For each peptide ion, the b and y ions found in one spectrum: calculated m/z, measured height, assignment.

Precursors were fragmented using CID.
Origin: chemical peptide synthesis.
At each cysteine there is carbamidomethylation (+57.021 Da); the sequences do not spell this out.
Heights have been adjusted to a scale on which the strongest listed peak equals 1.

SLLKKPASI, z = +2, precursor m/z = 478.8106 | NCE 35
BEGIN PEAKS
201.123;0.34 = b2
219.134;0.09 = y2
258.163;0.01 = y5++
290.171;0.01 = y3
314.207;0.09 = b3
322.211;0.06 = y6++
334.229;0.01 = b6++
369.747;0.09 = b7++
378.753;1.00 = y7++
387.224;0.17 = y4
413.263;0.07 = b8++
435.295;0.13 = y8++
442.302;0.02 = b4
515.319;0.38 = y5
570.397;0.07 = b5
643.414;0.62 = y6
667.450;0.01 = b6
738.487;0.17 = b7
756.498;0.55 = y7
825.519;0.03 = b8
869.582;0.01 = y8
END PEAKS

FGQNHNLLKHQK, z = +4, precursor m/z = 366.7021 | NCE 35
BEGIN PEAKS
138.082;0.01 = y3+++
138.089;0.01 = y2++
147.113;0.02 = y1
205.097;0.04 = b2
206.619;0.05 = y3++
270.666;0.01 = y4++
275.171;0.01 = y2
292.632;0.02 = b5++
294.184;0.01 = y7+++
327.208;0.02 = y5++
333.156;0.01 = b3
339.870;0.04 = y8+++
349.654;0.02 = b6++
351.526;0.02 = b9+++
377.884;0.03 = y9+++
383.750;0.03 = y6++
406.196;0.01 = b7++
412.230;0.06 = y3
420.570;0.08 = y10+++
439.578;1.00 = y11+++
439.899;1.00 = b11+++
440.772;0.11 = y7++
447.199;0.01 = b4
462.738;0.02 = b8++
509.301;0.01 = y8++
526.785;0.01 = b9++
540.325;0.02 = y4
566.323;0.04 = y9++
584.258;0.01 = b5
595.315;0.01 = b10++
630.352;0.01 = y10++
653.409;0.01 = y5
698.300;0.01 = b6
766.493;0.01 = y6
811.385;0.01 = b7
880.536;0.01 = y7
924.469;0.01 = b8
1017.595;0.01 = y8
END PEAKS

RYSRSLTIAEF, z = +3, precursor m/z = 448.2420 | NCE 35
BEGIN PEAKS
166.086;0.10 = y1
204.106;0.01 = b3++
282.156;0.01 = b4++
295.129;0.01 = y2
320.172;0.01 = b2
325.672;0.01 = b5++
366.166;0.01 = y3
382.214;0.01 = b6++
407.204;0.01 = b3
432.738;0.01 = b7++
468.761;0.01 = y8++
479.250;0.01 = y4
489.280;0.05 = b8++
512.277;0.01 = y9++
524.799;0.17 = b9++
563.305;0.01 = b4
580.298;0.01 = y5
589.320;1.00 = b10++
650.337;0.01 = b5
693.382;0.01 = y6
763.421;0.01 = b6
780.414;0.01 = y7
END PEAKS

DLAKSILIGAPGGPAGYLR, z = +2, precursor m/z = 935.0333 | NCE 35
BEGIN PEAKS
288.203;0.01 = y2
300.155;0.01 = b3
428.250;0.02 = b4
444.240;0.01 = y9++
451.266;0.01 = y3
456.282;0.01 = b9++
491.800;0.01 = b10++
508.270;0.02 = y11++
508.288;0.02 = y4
515.282;0.03 = b5
540.327;0.01 = b11++
579.325;0.01 = y5
597.348;0.01 = b13++
621.354;0.01 = y13++
628.366;0.05 = b6
676.378;0.03 = y6
681.393;0.01 = b15++
721.412;0.01 = y15++
733.399;0.04 = y7
741.451;0.11 = b7
785.459;0.08 = y16++
790.421;0.03 = y8
791.435;0.01 = b17++
820.978;0.04 = y17++
854.535;0.32 = b8
877.520;0.10 = y18++
887.473;1.00 = y9
911.556;0.10 = b9
958.510;0.24 = y10
982.593;0.38 = b10
1015.532;0.98 = y11
1079.646;0.01 = b11
1128.616;0.34 = y12
1136.667;0.01 = b12
1193.689;0.02 = b13
1241.700;0.30 = y13
1290.742;0.01 = b14
1354.784;0.09 = y14
1361.779;0.02 = b15
1418.800;0.01 = b16
1441.816;0.15 = y15
1569.911;0.01 = y16
1581.864;0.01 = b17
1640.948;0.01 = y17
1694.948;0.03 = b18
END PEAKS

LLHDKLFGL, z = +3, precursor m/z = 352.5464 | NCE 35
BEGIN PEAKS
132.102;0.10 = y1
182.621;0.02 = b3++
189.123;0.05 = y2
227.175;0.02 = b2
240.134;0.04 = b4++
336.192;0.07 = y3
346.703;0.16 = y6++
360.724;0.02 = b6++
364.234;0.02 = b3
415.232;0.10 = y7++
434.258;0.11 = b7++
449.276;0.25 = y4
462.769;1.00 = b8++
471.774;0.63 = y8++
479.261;0.02 = b4
577.371;0.01 = y5
607.356;0.01 = b5
692.398;0.02 = y6
720.440;0.01 = b6
END PEAKS

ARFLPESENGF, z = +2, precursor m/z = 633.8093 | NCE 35
BEGIN PEAKS
223.108;0.06 = y2
228.146;0.01 = b2
293.179;0.01 = b5++
337.151;0.06 = y3
375.214;0.03 = b3
401.216;0.01 = b7++
466.193;0.03 = y4
488.298;1.00 = b4
522.759;0.55 = b9++
551.270;0.65 = b10++
553.225;0.13 = y5
585.351;0.05 = b5
598.291;0.02 = y10++
682.268;0.01 = y6
714.393;0.15 = b6
779.321;0.68 = y7
801.425;0.07 = b7
892.405;0.01 = y8
930.468;0.10 = b8
1039.473;0.03 = y9
1044.511;0.17 = b9
1101.532;0.06 = b10
END PEAKS

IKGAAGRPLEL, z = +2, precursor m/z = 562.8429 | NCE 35
BEGIN PEAKS
221.145;0.01 = b5++
242.186;0.24 = b2
249.655;0.01 = b6++
261.145;0.01 = y2
299.208;0.02 = b3
314.195;0.01 = y5++
327.706;0.01 = b7++
342.706;0.01 = y6++
370.245;0.03 = b4
374.229;0.01 = y3
378.224;0.01 = y7++
413.743;0.02 = y8++
432.774;0.02 = b9++
441.282;0.11 = b5
442.253;0.01 = y9++
471.281;0.11 = y4
506.301;1.00 = y10++
627.382;0.03 = y5
654.405;0.16 = b7
684.404;0.36 = y6
751.457;0.01 = b8
755.441;0.40 = y7
826.478;0.14 = y8
864.541;0.05 = b9
883.500;0.80 = y9
993.584;0.02 = b10
1011.595;0.01 = y10
END PEAKS

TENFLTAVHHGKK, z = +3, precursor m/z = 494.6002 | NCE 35
BEGIN PEAKS
147.113;0.01 = y1
231.098;0.12 = b2
235.148;0.01 = y4++
275.208;0.01 = y2
303.677;0.01 = y5++
332.229;0.01 = y3
345.140;0.02 = b3
353.211;0.01 = y6++
388.730;0.02 = y7++
439.254;0.05 = y8++
469.288;0.08 = y4
569.330;0.09 = y10++
575.786;0.01 = b10++
606.347;0.02 = y5
626.352;1.00 = y11++
668.344;0.06 = b12++
690.873;0.08 = y12++
705.415;0.01 = y6
706.341;0.01 = b6
776.453;0.01 = y7
777.378;0.01 = b7
876.446;0.01 = b8
877.500;0.01 = y8
990.584;0.01 = y9
1150.564;0.01 = b10
1207.585;0.01 = b11
END PEAKS

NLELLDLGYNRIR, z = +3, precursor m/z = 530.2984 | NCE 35
BEGIN PEAKS
175.119;0.01 = y1
222.656;0.01 = y3++
228.134;0.11 = b2
279.677;0.01 = y4++
288.203;0.01 = y2
357.177;0.10 = b3
361.209;0.01 = y5++
389.720;0.02 = y6++
444.304;0.01 = y3
446.262;0.10 = y7++
470.261;0.05 = b4
503.775;0.08 = y8++
558.347;0.01 = y4
560.317;0.16 = y9++
583.345;0.01 = b5
616.859;0.46 = y10++
651.346;0.01 = b11++
681.380;1.00 = y11++
698.372;0.01 = b6
707.888;0.01 = b12++
721.410;0.01 = y5
737.922;0.03 = y12++
778.432;0.01 = y6
811.456;0.01 = b7
868.477;0.01 = b8
891.516;0.01 = y7
END PEAKS

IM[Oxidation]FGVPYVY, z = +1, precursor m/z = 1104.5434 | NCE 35
BEGIN PEAKS
408.195;0.01 = b3
444.213;0.01 = y3
465.217;0.02 = b4
541.266;0.76 = y4
564.285;0.35 = b5
640.334;0.02 = y5
661.338;0.02 = b6
697.356;0.02 = y6
824.401;0.31 = b7
844.424;0.12 = y7
923.470;1.00 = b8
991.459;0.01 = y8
END PEAKS

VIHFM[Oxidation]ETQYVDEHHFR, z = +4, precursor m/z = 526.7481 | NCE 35
BEGIN PEAKS
175.119;0.01 = y1
199.440;0.01 = y4+++
213.160;0.02 = b2
230.127;0.02 = y3++
242.454;0.01 = y5+++
249.147;0.01 = b4++
298.656;0.04 = y4++
313.819;0.01 = y7+++
322.187;0.03 = y2
322.665;0.03 = b5++
350.219;0.04 = b3
363.178;0.25 = y5++
368.174;0.08 = y8+++
387.186;0.05 = b6++
410.860;0.03 = y9+++
420.691;0.07 = y6++
437.710;0.18 = b7++
444.542;0.09 = y10+++
459.246;0.05 = y3
470.225;0.24 = y7++
497.287;0.03 = b4
501.739;0.12 = b8++
536.568;0.01 = y12+++
549.249;0.01 = b13+++
551.757;1.00 = y8++
583.271;0.07 = b9++
585.591;0.03 = y13+++
596.305;0.01 = y4
615.786;0.50 = y9++
631.278;0.14 = y14+++
632.805;0.02 = b10++
644.323;0.04 = b5
666.310;0.08 = y10++
668.972;0.07 = y15+++
690.319;0.04 = b11++
725.348;0.01 = y5
730.831;0.04 = y11++
754.840;0.01 = b12++
773.365;0.06 = b6
804.349;0.01 = y12++
823.369;0.01 = b13++
840.375;0.01 = y6
874.413;0.03 = b7
877.883;0.01 = y13++
939.443;0.01 = y7
946.413;0.01 = y14++
965.433;0.01 = b15++
1002.471;0.03 = b8
1102.506;0.01 = y8
1165.535;0.01 = b9
END PEAKS

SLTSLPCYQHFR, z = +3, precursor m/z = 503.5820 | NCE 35
BEGIN PEAKS
175.119;0.01 = y1
201.123;0.07 = b2
230.127;0.01 = y3++
294.156;0.01 = y4++
302.171;0.02 = b3
322.187;0.01 = y2
389.203;0.01 = b4
455.703;0.01 = y6++
459.246;0.02 = y3
504.229;0.05 = y7++
560.771;0.05 = y8++
587.305;0.01 = y4
599.340;0.01 = b6
604.287;0.13 = y9++
654.811;1.00 = y10++
711.353;0.01 = y11++
750.368;0.02 = y5
910.399;0.01 = y6
922.434;0.01 = b8
1007.452;0.01 = y7
1050.492;0.01 = b9
END PEAKS